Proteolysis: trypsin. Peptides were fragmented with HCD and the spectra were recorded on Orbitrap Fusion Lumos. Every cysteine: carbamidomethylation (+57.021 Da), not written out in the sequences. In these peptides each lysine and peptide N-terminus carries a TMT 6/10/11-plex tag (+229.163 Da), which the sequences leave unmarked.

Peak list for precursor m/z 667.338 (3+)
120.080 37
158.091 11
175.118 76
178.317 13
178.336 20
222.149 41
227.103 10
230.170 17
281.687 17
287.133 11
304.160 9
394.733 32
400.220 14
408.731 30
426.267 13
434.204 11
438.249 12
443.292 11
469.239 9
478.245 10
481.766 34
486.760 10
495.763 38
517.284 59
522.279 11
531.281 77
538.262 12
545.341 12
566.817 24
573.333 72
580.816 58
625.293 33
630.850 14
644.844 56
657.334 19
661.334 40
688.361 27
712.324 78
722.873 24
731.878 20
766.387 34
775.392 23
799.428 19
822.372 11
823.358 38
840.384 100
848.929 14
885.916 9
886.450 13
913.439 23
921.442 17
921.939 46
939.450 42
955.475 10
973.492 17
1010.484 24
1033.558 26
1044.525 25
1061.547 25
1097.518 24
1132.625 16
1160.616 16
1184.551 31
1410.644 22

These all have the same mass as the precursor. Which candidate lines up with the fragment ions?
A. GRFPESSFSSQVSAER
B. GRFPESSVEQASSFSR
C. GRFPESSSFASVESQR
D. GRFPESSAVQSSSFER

Best fit: D
Matched b and y ion counts: 12 for A, 10 for B, 10 for C and 25 for D.

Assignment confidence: 0.99
Fragment annotation:
840.384  y7
712.324  y6
531.281  b8++
175.118  y1
573.333  b3-NH3
580.816  b9++
644.844  b10++
939.450  y8
222.149  b2++
661.334  parent-H2O+++
823.358  y7-NH3
495.763  b7++
120.080  immonium F
766.387  b13-H2O++
625.293  y5
1184.551  y11
408.731  b5++
688.361  b11++
1033.558  a8
1044.525  b8-NH3
1061.547  b8
1010.484  y9
1097.518  y10
722.873  b12-H2O++
775.392  b13++
913.439  b15++
1410.644  y13
731.878  b12++
799.428  b5-NH3
973.492  b7-NH3
921.442  y8-H2O
230.170  tag ion
1132.625  a9
1160.616  b9
848.929  b14++
400.220  b5-NH3++
426.267  b2-NH3
538.262  y4
287.133  y2-NH3
522.279  b8-H2O++
822.372  y7-H2O
158.091  y1-NH3
443.292  b2
434.204  y3-NH3
227.103  int(PE)
486.760  b7-H2O++
304.160  y2